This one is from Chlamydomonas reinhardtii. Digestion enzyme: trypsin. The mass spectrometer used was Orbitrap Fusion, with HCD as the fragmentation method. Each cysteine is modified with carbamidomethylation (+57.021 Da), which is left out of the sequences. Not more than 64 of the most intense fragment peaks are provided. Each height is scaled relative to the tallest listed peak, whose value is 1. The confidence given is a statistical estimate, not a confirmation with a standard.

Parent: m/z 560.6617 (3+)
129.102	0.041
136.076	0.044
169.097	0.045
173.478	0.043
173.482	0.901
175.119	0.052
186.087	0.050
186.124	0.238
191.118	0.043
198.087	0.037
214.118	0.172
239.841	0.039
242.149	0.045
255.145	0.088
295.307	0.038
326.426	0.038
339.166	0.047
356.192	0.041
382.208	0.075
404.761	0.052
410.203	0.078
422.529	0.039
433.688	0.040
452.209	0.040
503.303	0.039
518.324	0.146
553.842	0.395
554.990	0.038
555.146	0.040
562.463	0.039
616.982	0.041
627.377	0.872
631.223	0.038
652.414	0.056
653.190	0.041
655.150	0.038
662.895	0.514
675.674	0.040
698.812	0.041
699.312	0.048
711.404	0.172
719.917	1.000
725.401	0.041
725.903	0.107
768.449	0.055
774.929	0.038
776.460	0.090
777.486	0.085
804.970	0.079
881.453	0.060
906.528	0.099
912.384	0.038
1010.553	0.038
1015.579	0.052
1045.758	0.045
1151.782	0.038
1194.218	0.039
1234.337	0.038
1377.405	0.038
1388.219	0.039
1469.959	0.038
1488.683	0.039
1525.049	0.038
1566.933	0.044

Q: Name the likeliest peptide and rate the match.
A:
1. AGLNAFANLRPAIVPR (99%)

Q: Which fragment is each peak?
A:
ion	m/z
y1	175.119
y3^2+	186.124
y6	652.414
y7^2+	404.761
y9^2+	518.324
y10^2+	553.842
y11^2+	627.377
y12^2+	662.895
y13^2+	719.917
y14^2+	776.460
y15^2+	804.970
b3	242.149
b4	356.192
y2-17	255.145
y13-17^2+	711.404
b4-17	339.166
b5-17	410.203
b10-18	1010.553
precursor-17^3+	554.990
internal-PA	169.097
internal-NA	186.087

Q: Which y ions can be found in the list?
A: y1, y3, y6, y7, y9, y10, y11, y12, y13, y14 and y15.

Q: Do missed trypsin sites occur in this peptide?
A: No missed cleavages.

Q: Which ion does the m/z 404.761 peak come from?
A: It is y7^2+ at m/z 404.761: the last 7 residues (RPAIVPR), charge 2+.